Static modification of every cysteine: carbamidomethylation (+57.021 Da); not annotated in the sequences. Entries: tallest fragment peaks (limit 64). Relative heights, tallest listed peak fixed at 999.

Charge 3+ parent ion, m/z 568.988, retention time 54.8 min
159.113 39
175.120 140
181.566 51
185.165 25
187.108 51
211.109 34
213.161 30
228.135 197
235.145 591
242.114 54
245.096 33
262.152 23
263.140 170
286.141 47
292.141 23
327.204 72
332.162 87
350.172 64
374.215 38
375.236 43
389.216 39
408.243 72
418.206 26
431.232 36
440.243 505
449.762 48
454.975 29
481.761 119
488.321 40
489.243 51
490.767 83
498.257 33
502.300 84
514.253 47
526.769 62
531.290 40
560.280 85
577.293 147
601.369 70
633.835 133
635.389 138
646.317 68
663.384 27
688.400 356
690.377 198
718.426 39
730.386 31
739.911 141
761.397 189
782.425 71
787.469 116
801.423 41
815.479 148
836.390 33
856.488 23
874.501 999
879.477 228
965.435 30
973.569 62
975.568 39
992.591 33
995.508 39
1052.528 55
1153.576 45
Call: ALVEHIIQAK[Acetyl]ADAQR (prob. 0.90)
Mods: acetylation on K10 | Matched intensity: 9% | Backbone bonds with an ion: 7 of 14 | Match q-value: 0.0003 | Stretches of unproven order: A1-I6, I7-Q8, A13-Q14
Assigned peaks:
175.120  y1
635.389  a6
560.280  y5
489.243  y4
801.423  y7
975.568  b9
374.215  y3
730.386  y6
663.384  b6

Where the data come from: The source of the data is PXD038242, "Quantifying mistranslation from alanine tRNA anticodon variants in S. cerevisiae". This one is from Saccharomyces cerevisiae. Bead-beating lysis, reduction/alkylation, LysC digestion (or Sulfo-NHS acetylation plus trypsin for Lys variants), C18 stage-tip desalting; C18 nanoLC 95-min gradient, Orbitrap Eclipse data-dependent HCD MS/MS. Conditions of this sample: material: cells; medium: medium lacking leucine and uracil. The digesting enzyme was trypsin. The spectra come from Orbitrap Eclipse, and fragmentation was by HCD.